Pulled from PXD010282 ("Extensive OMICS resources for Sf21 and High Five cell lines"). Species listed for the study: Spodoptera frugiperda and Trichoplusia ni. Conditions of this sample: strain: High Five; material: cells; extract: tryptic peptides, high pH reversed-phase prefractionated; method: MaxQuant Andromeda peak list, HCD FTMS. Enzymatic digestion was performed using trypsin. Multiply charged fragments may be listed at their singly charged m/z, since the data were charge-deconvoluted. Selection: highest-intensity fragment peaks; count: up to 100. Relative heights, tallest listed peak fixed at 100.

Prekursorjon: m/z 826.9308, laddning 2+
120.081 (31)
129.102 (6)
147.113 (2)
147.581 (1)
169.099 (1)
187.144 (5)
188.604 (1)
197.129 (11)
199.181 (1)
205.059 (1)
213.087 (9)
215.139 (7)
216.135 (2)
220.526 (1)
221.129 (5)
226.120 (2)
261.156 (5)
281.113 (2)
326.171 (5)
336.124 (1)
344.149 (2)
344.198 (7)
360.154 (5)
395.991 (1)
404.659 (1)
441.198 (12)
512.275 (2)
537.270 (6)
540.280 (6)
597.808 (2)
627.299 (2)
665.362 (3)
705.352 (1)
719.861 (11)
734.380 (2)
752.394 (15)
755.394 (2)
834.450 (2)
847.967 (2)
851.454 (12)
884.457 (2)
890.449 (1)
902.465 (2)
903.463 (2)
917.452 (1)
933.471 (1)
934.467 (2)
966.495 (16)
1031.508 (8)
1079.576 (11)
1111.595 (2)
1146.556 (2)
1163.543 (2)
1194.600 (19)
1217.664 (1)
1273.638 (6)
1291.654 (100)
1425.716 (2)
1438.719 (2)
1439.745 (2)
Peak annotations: 120.081 [imm. F]; 129.102 [y1-H2O]; 147.113 [y1]; 187.144 [a2]; 197.129 [b2-H2O]; 213.087 [internal PD]; 215.139 [b2]; 216.135 [internal SK]; 261.156 [y2]; 326.171 [internal PDL]; 344.198 [b3-H2O]; 360.154 [internal FPD]; 441.198 [internal PDLD]; 537.270 [y4]; 597.808 [y10^2]; 627.299 [internal PDLDVS]; 665.362 [y5]; 719.861 [y12^2]; 734.380 [y6-H2O]; 752.394 [y6]; 851.454 [y7]; 966.495 [y8]; 1079.576 [y9]; 1194.600 [y10]; 1273.638 [y11-H2O]; 1291.654 [y11]; 1438.719 [y12]
Putative peptide: LTFPDLDVSKFENK (near certain)
Protein's organism: Trichoplusia ni
Neutral mass: 1651.847 Da